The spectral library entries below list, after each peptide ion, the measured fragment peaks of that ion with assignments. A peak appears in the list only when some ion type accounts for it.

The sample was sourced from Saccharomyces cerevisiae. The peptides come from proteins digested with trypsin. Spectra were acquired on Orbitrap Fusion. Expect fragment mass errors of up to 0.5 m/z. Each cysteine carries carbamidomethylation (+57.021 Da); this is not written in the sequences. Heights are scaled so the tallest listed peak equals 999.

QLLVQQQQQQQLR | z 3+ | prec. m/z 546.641
175.13 232 y1
225.19 106 b2-17
242.19 81 b2
272.68 79 y4^2+
288.27 351 y2
338.21 131 b3-17
400.89 158 y6^2+
416.26 429 y3
419.87 320 b7^2+
436.35 262 b4-18
437.33 473 b4-17
454.42 371 b4
465.02 209 y7^2+
483.98 393 b8^2+
526.36 237 y4-18
528.60 999 y8^2+
582.39 331 b5
593.08 723 y9^2+
612.04 195 b10^2+
642.55 224 y10^2+
672.47 657 y5
673.47 290 y5 isotope
675.97 270 b11^2+
699.07 137 y11^2+
710.46 267 b6
732.60 455 b12^2+
783.50 65 y6-17
800.45 471 y6
801.50 223 y6 isotope
821.54 69 b7-17
838.53 102 b7
928.55 60 y7
Assignment confidence: high, 99%